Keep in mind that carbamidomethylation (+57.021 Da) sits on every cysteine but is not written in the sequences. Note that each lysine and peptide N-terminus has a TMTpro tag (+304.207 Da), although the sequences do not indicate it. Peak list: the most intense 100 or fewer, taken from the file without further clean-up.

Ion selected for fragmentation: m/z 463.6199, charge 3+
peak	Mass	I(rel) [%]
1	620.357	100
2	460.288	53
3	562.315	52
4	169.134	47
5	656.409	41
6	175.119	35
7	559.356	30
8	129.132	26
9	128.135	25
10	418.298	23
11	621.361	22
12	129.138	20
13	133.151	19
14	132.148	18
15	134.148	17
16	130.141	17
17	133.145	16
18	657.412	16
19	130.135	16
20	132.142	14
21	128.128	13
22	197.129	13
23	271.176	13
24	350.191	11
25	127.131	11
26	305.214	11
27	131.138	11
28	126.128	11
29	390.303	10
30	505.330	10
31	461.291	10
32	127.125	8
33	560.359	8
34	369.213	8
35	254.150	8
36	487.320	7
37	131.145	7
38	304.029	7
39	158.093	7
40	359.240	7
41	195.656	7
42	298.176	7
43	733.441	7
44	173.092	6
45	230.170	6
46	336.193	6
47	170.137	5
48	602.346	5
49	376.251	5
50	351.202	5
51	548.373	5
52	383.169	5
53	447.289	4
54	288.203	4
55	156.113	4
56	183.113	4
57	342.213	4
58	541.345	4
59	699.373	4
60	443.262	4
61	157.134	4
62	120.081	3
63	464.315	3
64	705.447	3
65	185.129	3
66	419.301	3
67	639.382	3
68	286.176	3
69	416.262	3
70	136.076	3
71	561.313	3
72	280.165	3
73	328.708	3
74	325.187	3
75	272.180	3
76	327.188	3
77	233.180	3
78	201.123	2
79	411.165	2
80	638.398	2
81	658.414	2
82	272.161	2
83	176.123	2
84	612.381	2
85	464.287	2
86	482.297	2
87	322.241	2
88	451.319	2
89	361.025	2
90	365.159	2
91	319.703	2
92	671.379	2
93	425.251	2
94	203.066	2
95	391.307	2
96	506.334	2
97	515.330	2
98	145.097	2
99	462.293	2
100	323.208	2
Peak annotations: {"126.13": "reporter ion", "127.13": "reporter ion", "127.13": "reporter ion", "128.13": "reporter ion", "128.14": "reporter ion", "129.13": "reporter ion", "129.14": "reporter ion", "130.14": "reporter ion", "130.14": "reporter ion", "131.14": "reporter ion", "131.15": "reporter ion", "132.14": "reporter ion", "132.15": "reporter ion", "133.15": "reporter ion", "133.15": "reporter ion", "134.15": "reporter ion", "145.10": "TA-CO internal", "157.13": "AI-CO internal", "158.09": "y1-NH3", "169.13": "PV-CO internal", "170.14": "PV-CO internal isotope", "173.09": "TA internal", "175.12": "y1", "176.12": "y1 isotope", "183.11": "VT-H2O internal", "185.13": "AI internal", "197.13": "PV internal", "201.12": "VT internal", "203.07": "SD internal", "254.15": "VTA-H2O internal", "271.18": "y2-NH3", "272.16": "VTA internal", "272.18": "y2-NH3 isotope", "280.17": "PVT-H2O internal", "286.18": "TAI internal", "288.20": "y2", "298.18": "PVT internal", "305.21": "intact tag", "319.70": "y6-H2O++", "328.71": "y6++", "342.21": "y3-NH3", "359.24": "y3", "369.21": "PVTA internal", "390.30": "a1", "391.31": "a1 isotope", "418.30": "b1", "419.30": "b1 isotope", "443.26": "y4-NH3", "460.29": "y4", "461.29": "y4 isotope", "462.29": "y4 2nd isotope", "482.30": "PVTAI internal", "487.32": "b2-H2O", "505.33": "b2", "506.33": "b2 isotope", "541.35": "y5-H2O", "559.36": "y5", "560.36": "y5 isotope", "602.35": "b3-H2O", "620.36": "b3", "621.36": "b3 isotope", "638.40": "y6-H2O", "639.38": "y6-NH3", "656.41": "y6", "657.41": "y6 isotope", "658.41": "y6 2nd isotope", "705.45": "a4", "733.44": "b4"}
Possible sequences:
1. ISDIPVTAIR (prob. 99%)
PTMs: only the fixed ones; Mass error: +1.4 ppm; Bonds covered: 9 of 9; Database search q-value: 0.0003; Measured neutral mass: 1387.838 Da; Order not shown by the fragments: none

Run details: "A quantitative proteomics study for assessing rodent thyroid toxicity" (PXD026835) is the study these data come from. The biological source of the sample is Rattus norvegicus. The digesting enzyme was trypsin. Data were collected with HCD fragmentation on Q Exactive HF.